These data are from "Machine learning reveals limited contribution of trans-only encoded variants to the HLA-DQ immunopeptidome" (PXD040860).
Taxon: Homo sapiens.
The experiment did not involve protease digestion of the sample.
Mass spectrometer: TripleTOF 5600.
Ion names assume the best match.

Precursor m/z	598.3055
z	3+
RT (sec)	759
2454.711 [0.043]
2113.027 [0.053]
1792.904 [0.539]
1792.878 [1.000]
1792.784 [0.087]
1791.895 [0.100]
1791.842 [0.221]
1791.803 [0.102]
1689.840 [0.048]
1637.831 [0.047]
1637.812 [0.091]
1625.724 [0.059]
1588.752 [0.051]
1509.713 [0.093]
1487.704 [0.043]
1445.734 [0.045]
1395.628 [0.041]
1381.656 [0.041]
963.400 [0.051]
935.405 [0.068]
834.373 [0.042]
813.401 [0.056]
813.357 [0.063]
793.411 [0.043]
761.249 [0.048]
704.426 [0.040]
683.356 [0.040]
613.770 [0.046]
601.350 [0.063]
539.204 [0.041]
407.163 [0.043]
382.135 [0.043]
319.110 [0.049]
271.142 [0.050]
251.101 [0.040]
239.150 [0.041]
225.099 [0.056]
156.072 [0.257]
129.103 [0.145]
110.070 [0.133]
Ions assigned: 110.07 immonium H, 613.77 b10^2, 704.43 y6, 1509.71 b13, 1637.83 b14, 1792.90 parent
Shortlist:
  KSLTNDWEDHLAVKH	90%
Molecular formula: C79H121N23O25; Error: +2.4 ppm; Share of listed intensity explained: 22%; Bonds covered: 4 of 14; Neutral mass: 1791.895 Da; Residues whose order the peaks leave open: K1-D9, L11-V13